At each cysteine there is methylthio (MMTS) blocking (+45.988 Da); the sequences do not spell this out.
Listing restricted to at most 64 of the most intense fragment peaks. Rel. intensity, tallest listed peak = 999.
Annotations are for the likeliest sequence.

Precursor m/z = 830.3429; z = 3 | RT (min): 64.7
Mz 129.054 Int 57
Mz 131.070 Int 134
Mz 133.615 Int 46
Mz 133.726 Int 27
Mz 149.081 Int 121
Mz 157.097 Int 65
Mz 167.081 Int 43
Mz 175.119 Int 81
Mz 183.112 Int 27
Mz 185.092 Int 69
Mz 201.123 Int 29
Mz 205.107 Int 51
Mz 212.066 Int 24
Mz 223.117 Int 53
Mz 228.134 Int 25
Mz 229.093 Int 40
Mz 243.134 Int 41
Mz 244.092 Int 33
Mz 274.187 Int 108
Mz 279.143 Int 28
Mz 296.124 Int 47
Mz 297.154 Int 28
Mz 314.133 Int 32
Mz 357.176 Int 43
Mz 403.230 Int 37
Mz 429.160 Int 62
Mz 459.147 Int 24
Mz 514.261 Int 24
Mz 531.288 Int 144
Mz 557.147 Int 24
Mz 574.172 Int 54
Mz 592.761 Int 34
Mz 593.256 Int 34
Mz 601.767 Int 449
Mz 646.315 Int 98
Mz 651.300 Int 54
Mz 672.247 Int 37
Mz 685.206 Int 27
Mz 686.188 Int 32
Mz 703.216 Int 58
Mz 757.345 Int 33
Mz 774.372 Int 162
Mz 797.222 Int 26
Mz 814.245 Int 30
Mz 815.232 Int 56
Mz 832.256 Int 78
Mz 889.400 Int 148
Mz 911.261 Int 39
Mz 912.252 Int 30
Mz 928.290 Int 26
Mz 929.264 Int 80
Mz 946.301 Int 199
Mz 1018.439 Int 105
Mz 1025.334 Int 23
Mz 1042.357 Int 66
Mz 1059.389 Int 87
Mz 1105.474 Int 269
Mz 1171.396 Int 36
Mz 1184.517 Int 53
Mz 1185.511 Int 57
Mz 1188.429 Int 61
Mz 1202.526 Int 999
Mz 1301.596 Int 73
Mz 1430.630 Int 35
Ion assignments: y1 = 175.119, y2 = 274.187, y3 = 403.230, y4 = 531.288, y5 = 646.315, y6 = 774.372, y7 = 889.400, y8 = 1018.439, y9 = 1105.474, y10 = 1202.526, y10²⁺ = 601.767, y11 = 1301.596, y11²⁺ = 651.300, y12 = 1430.630, b2 = 229.093, b4 = 459.147, b5 = 574.172, b6 = 703.216, b7 = 832.256, b8 = 946.301, b9 = 1059.389, b10 = 1188.429, y4-NH3 = 514.261, y6-NH3 = 757.345, y10-H2O = 1184.517, y10-H2O²⁺ = 592.761, y10-NH3²⁺ = 593.256, b2-NH3 = 212.066, b5-NH3 = 557.147, b6-H2O = 685.206, b6-NH3 = 686.188, b7-H2O = 814.245, b7-NH3 = 815.232, b8-H2O = 928.290, b9-NH3 = 1042.357, b10-NH3 = 1171.396, internal PS-CO = 157.097, internal PS-H2O = 167.081, internal PS = 185.092, internal NI = 228.134, internal IE = 243.134, internal EN = 244.092, internal PSE-H2O = 296.124, internal PSE = 314.133, internal ENI = 357.176, internal PSED = 429.160, internal PSEDQD = 672.247, y10-H2O+i = 1185.511
Match: NNDDDEENIEVPSEDQDQEVR
Confidence: 99%
Chemical formula: C97H149N29O48
Precursor error: -1.6 ppm
Order not fixed by the main ion series: none

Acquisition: organism=Marchantia polymorpha. Peptides were produced with trypsin as the protease. Instrument: Orbitrap Exploris 480; fragmentation: HCD.